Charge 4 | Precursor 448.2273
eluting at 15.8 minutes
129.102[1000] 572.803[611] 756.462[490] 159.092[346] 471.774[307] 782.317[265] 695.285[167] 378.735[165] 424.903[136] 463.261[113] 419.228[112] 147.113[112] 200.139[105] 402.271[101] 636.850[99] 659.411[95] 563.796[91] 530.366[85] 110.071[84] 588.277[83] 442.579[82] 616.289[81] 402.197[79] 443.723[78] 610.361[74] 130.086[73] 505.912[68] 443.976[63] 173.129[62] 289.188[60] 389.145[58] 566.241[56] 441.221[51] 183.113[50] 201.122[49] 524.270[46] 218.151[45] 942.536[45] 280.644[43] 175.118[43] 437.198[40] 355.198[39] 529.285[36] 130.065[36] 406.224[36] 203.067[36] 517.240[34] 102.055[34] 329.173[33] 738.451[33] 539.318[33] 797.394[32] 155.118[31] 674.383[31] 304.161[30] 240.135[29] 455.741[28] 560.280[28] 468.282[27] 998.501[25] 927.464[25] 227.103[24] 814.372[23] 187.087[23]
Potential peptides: {"EKQDLEHLENLHER": "90%"}
Modifications: none | Elemental formula: C75H120N24O27 | Matched intensity: 8% | Bond coverage: 6 of 13 | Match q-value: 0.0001 | Source protein: Non-specific serine/threonine protein kinase (Amuc_1769, B2UMN1) | Taxon: Akkermansia muciniphila | Precursor neutral mass: 1788.880 Da | Order not fixed by the main ion series: E1-E6, E9-L11
Labelled peaks:
mz,ion
175.118,y1
304.161,y2
441.221,y3
797.394,y6
455.741,y7^2+
524.270,y8^2+
240.135,b2-H2O
102.055,a1
443.723,p-H2O^4+
110.071,imm H
443.976,p-H2O^4+ iso1
Probably co-isolated: AKSDWPEKLAAK, charge 3, m/z 448.58; its peaks: y1 147.113, b2 200.139, y2 218.151, y3 289.188, b4 402.197, y4 402.271, y5 530.366, b5 588.277, y6 659.411, y7 756.462, b7 814.372, y8 942.536

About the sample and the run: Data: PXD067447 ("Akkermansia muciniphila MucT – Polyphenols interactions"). Sample source (organism): Akkermansia muciniphila ATCC BAA-835. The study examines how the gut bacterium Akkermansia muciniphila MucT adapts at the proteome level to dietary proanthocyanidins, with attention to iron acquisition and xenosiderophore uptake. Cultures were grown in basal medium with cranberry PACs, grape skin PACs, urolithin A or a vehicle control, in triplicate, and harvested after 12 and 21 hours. Sample details: strain: MucT (ATCC BAA-835); material: cells; medium: basal medium; treatment: vehicle control; time: 12 h. The proteins were cleaved with trypsin. The fragmentation method was HCD, and the measurements were made on Orbitrap Exploris 480.